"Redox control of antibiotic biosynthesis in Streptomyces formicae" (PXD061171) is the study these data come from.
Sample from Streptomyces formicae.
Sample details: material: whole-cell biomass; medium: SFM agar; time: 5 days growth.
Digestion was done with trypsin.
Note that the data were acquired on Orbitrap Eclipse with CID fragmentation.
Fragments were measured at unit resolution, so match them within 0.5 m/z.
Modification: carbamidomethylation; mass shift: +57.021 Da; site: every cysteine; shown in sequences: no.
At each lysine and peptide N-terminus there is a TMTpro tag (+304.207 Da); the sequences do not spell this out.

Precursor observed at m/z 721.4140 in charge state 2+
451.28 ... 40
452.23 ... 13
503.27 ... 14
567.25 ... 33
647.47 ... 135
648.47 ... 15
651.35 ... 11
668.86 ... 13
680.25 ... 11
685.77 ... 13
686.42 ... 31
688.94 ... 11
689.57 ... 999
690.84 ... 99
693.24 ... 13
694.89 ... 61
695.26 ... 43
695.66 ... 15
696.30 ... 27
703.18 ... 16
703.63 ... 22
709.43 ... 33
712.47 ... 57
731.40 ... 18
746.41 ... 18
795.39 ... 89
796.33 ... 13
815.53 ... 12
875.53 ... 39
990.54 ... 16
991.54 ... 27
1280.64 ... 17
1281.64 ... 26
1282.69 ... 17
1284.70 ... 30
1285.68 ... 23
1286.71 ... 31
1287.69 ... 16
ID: M(+15.99)DEVPVK [99%]
Formula: C51[13C]14H110N10[15N]4O19S
Error: -0.6 ppm
Intensity explained: 22%
Bonds covered: 4 of 6
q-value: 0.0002
From protein: ATP synthase subunit alpha (atpA, A0A291QG55)
Residues: 457-463
Neutral mass: 1440.813 Da
Ion assignments:
y1	451.28
b2	567.25
y3	647.47
y3 isotope	648.47
b3	696.30
parent-H2O++	712.47
b4	795.39
b4 isotope	796.33
y5	875.53
b6	991.54